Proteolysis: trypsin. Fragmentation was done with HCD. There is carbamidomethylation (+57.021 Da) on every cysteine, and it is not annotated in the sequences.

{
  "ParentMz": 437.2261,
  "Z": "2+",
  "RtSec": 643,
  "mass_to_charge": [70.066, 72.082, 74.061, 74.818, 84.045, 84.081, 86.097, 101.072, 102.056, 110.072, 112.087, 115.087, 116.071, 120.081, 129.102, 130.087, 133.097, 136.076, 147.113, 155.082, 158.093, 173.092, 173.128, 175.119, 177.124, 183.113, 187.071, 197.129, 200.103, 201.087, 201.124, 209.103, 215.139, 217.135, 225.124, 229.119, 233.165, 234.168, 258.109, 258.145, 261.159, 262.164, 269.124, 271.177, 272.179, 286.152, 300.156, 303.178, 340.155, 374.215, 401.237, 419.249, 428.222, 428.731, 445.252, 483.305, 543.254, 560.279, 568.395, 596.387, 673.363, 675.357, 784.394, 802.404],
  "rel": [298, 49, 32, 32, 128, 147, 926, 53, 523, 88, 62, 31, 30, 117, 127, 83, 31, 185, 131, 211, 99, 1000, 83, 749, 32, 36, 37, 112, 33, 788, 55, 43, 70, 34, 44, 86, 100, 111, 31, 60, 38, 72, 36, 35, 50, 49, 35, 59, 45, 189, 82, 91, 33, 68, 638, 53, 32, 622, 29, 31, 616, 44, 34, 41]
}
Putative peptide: AELDAAQR (secure)
Chemical formula: C35H60N12O14; Error: +2.8 ppm; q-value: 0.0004; Residues the ladder does not order: none
Peak assignments:
a2	173.092
imm. L/I	86.097
b2	201.087
y1	175.119
y4	445.252
y5	560.279
y6	673.363
imm. E	102.056
y3	374.215
imm. E-H2O	84.045
y1-NH3	158.093
LD internal	229.119
imm. R-NH3	112.087
y2	303.178
LD-CO internal	201.124
imm. Q	101.072
y2-NH3	286.152
y7	802.404
DA internal	187.071
LDA internal	300.156
y7-H2O	784.394
precursor-H2O++	428.222
AQ internal	200.103
y5-NH3	543.254
DAA internal	258.109